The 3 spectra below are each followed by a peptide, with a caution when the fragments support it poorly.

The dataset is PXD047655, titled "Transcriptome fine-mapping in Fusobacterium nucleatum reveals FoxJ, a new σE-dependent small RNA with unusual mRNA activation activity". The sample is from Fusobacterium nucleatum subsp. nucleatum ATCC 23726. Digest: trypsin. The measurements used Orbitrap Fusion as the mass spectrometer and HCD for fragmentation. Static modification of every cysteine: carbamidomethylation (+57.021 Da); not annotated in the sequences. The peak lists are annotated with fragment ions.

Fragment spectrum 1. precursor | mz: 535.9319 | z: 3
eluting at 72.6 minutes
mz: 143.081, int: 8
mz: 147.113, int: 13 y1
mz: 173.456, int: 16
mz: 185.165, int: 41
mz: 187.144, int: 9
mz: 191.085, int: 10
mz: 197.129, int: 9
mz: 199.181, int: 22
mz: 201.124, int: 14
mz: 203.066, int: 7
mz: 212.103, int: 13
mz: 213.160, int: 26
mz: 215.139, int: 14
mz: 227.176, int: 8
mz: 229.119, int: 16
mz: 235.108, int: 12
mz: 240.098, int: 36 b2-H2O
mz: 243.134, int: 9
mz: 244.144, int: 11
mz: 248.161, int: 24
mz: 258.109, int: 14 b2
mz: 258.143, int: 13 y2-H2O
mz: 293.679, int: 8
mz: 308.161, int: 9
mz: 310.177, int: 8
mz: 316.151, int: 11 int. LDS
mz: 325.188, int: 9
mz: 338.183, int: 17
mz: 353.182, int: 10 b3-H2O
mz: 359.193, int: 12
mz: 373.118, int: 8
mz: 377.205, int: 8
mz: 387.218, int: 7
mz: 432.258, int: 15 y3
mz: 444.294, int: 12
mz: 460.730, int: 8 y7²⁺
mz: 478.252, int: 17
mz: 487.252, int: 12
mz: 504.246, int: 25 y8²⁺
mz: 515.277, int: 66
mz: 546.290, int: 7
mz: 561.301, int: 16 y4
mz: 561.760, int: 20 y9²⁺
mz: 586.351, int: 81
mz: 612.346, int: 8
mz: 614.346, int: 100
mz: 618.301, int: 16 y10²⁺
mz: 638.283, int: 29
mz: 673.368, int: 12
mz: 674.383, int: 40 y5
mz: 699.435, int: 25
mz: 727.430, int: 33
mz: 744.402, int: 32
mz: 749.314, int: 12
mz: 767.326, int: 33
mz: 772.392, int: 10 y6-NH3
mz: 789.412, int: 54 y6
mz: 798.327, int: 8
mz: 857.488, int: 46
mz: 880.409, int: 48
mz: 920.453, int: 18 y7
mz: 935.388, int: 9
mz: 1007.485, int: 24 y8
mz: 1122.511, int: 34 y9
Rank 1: EQILDSMDLEREK (99%)
Monoisotopic mass: 1604.7716 Da; Source protein: Elongation factor 4 (lepA, Q8RFD1); Organism: Fusobacterium nucleatum; Stretches of unproven order: E1-Q2, R11-E12
Probably mixed in: MRVQVILECTETK, 3+, precursor 536.28. Ions: 248.161 y2, 377.205 y3, 387.218 b3, 478.252 y4, 515.277 b4, 614.346 b5, 638.283 y5, 727.430 b6, 767.326 y6, 880.409 y7

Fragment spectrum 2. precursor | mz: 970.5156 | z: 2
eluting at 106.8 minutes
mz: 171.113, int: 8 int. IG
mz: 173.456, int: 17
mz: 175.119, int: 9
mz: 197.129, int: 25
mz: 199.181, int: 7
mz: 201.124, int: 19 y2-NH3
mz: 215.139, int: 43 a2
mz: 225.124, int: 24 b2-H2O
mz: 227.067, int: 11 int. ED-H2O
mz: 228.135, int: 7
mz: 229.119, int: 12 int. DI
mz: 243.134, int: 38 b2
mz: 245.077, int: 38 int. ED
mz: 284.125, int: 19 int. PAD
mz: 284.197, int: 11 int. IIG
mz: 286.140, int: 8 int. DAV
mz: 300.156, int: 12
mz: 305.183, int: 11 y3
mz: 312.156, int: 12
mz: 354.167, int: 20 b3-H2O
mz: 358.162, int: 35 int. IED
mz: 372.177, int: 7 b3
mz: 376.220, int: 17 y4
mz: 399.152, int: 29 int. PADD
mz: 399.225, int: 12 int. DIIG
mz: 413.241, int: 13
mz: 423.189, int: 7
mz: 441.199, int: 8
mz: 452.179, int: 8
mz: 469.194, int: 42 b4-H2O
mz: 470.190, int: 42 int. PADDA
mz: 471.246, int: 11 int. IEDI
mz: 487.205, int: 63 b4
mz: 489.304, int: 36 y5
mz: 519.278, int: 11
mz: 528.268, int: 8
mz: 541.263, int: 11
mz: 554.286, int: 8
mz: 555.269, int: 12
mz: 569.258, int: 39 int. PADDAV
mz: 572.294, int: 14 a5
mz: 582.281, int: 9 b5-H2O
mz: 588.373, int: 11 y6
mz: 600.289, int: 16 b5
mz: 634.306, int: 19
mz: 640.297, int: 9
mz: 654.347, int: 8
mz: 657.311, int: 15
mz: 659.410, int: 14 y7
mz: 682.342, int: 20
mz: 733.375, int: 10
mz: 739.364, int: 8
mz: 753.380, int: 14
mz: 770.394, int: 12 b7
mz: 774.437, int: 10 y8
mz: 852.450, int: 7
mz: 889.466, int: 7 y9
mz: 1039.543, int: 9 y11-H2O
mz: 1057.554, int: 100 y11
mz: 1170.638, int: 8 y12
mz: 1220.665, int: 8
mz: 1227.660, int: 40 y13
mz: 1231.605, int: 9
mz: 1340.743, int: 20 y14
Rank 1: EIEDIIGLPADDAVLASAK (50%); or EIEDIIGIPADDAVLASAK (50%)
Mass alone cannot separate the I and L versions.

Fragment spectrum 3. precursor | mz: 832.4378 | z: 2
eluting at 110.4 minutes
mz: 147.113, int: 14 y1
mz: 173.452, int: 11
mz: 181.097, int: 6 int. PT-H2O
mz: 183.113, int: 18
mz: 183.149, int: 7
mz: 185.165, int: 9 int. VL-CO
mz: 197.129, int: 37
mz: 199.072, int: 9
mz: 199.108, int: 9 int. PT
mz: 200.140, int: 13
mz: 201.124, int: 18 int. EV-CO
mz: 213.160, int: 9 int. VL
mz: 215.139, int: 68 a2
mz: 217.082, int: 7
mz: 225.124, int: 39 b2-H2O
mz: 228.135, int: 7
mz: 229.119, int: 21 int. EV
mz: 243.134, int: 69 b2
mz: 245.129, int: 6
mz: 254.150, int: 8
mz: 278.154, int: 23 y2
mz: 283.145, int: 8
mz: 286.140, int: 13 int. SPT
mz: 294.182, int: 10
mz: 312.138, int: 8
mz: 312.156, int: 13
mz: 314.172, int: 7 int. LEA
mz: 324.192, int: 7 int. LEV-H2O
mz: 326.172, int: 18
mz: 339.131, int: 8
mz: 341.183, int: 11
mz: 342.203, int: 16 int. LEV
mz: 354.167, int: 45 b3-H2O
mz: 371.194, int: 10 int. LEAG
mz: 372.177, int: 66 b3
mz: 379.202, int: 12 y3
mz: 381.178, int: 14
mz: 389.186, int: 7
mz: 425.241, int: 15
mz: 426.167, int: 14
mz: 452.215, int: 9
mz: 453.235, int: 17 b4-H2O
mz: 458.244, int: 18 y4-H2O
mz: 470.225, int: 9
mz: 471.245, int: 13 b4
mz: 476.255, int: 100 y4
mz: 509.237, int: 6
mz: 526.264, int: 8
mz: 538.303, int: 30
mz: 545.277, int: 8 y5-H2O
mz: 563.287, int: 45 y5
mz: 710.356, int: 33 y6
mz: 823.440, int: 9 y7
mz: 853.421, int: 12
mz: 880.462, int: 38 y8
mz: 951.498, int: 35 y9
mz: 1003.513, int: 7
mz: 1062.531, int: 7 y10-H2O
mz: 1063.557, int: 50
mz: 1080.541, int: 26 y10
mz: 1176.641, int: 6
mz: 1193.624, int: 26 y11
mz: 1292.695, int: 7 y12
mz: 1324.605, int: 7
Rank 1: ELEVLEAGIFSPTMK (99%)
Monoisotopic mass: 1662.8539 Da; Source protein: Elongation factor 4 (lepA, Q8RFD1); Organism: Fusobacterium nucleatum; Stretches of unproven order: E1-L2